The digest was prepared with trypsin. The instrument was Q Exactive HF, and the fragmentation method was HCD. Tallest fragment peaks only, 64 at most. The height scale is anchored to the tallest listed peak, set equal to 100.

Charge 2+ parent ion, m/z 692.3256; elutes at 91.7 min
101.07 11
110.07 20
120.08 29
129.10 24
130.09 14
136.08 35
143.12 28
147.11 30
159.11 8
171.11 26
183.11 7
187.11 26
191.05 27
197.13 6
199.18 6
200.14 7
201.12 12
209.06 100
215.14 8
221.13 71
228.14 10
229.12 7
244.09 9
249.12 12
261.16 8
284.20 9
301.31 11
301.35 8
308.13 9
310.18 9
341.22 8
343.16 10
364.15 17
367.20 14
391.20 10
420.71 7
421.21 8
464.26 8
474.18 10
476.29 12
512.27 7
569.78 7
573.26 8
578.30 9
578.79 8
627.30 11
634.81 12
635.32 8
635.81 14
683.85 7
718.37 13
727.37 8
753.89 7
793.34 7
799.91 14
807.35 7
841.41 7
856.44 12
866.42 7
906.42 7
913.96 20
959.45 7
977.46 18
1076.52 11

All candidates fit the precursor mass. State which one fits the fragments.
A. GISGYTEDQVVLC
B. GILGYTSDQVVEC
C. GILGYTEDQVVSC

GILGYTEDQVVSC (C).

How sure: confident, 99%
Peak labels: 101.07 [imm. Q] | 136.08 [imm. Y] | 143.12 [a(2)] | 171.11 [b(2)] | 191.05 [y(2)-H2O] | 209.06 [y(2)] | 284.20 [b(3)] | 308.13 [y(3)] | 341.22 [b(4)] | 343.16 [int DQV] | 474.18 [int TEDQ] | 959.45 [b(9)-H2O] | 977.46 [b(9)] | 1076.52 [b(10)]